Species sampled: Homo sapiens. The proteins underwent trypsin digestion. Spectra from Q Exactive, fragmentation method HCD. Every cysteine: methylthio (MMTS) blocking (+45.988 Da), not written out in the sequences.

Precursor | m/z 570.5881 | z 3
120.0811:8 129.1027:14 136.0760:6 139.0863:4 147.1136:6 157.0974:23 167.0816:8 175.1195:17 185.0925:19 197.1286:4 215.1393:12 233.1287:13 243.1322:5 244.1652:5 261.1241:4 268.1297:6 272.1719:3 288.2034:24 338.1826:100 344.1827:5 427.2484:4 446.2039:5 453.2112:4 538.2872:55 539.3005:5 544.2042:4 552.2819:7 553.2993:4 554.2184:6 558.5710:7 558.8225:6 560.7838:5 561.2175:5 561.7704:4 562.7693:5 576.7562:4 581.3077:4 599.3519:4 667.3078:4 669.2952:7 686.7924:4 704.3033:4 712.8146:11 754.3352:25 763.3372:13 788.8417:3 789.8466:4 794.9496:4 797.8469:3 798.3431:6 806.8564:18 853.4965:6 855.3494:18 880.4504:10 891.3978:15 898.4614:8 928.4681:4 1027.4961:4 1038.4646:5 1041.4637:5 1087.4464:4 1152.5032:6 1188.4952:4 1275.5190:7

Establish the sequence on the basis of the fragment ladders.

The precursor sits at m/z 570.5881 with charge 3+, so the neutral mass is 1708.742 Da.

Series: y; read from: C-terminus; start: water plus a proton (19.018):
y1 175.1195: +156.1017 = R
y2 338.1826: +163.0631 = Y
y3 453.2112: +115.0286 = D
y4 552.2819: +99.0707 = V
y5 667.3078: +115.0259 = D
y6 754.3352: +87.0274 = S
y7 891.3978: +137.0626 = H
y8 1038.4646: +147.0668 = F
y9 1152.5032: +114.0386 = N
Last y ion to whole peptide (MH+): 557.25 = a gap, left open

These steps get as far as {557.25}NFHSDVDYR, leaving the gaps open.

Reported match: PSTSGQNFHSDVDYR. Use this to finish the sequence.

The gap of 557.25 is PSTSGQ, calculated 557.245.
Whole peptide: calculated 1708.744 Da, measured 1708.742.

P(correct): 99%
Peak identities:
ion	m/z
immonium F	120.08
immonium Y	136.08
a2	157.10
b2-18	167.08
y1	175.12
b2	185.09
b3-18	268.13
y2	338.18
y7^2	446.20
y3	453.21
y4	552.28
y9^2	576.76
y5	667.31
y11^2	669.30
b13^2	686.79
y12-17^2	704.30
y12^2	712.81
y6	754.34
y13^2	763.34
y14-18^2	797.85
y14-17^2	798.34
y14^2	806.86
y7	891.40
y8	1038.46
y9	1152.50